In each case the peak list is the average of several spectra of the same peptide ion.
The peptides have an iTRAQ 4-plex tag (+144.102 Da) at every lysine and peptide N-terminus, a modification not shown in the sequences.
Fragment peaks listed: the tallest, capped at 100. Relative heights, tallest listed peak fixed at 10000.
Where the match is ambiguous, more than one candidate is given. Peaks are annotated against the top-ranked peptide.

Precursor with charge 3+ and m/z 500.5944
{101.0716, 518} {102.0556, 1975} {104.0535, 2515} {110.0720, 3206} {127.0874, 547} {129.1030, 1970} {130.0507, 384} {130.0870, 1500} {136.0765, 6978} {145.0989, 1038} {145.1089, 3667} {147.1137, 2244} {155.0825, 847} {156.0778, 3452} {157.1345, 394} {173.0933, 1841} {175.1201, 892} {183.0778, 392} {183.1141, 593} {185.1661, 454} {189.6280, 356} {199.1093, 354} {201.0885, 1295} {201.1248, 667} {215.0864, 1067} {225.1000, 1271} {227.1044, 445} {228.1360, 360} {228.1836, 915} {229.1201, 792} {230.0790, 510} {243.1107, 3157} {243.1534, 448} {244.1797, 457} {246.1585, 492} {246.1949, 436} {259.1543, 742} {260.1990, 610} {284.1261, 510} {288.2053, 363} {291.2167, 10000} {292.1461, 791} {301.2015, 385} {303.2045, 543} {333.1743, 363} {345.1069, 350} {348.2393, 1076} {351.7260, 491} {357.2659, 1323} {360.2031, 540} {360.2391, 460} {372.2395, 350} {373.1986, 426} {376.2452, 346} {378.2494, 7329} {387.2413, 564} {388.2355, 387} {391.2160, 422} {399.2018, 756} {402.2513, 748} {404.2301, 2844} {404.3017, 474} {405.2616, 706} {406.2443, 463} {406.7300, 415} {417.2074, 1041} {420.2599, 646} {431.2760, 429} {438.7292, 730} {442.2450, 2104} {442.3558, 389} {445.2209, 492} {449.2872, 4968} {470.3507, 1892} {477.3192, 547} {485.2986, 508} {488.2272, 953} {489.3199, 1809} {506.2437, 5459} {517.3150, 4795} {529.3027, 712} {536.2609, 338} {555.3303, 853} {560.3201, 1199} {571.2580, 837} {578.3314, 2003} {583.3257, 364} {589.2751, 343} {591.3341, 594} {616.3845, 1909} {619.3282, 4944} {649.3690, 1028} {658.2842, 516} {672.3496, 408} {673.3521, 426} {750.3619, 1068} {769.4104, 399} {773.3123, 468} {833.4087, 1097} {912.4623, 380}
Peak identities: imm. E 102.0556, imm. M 104.0535, cleaved tag 145.1089, y2^2 189.6280, y1 291.2167, b1 292.1461, y2-18 360.2391, y2 378.2494, b2 391.2160, y3-18 431.2760, b3-64 442.2450, y3 449.2872, b3 506.2437, b4-64 555.3303, y4-18 560.3201, y4 578.3314, a4 591.3341, b4 619.3282, y5 649.3690, b6-18 833.4087
Potential peptides:
- M[Oxidation]VDIMTAEASK, very high
Formula: C57[13C]6H110N14[15N]2O21S2
Calculated mass: 1498.7615 Da
Bonds covered: 9 of 10
From protein: Small ribosomal subunit protein eS1 (RPS3A, O97313)
Protein positions: 168-178
Organism: Plasmodium falciparum
Residues whose order the peaks leave open: M5-T6

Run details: The sample was obtained from Plasmodium falciparum. Tandem mass spectra were obtained by HCD.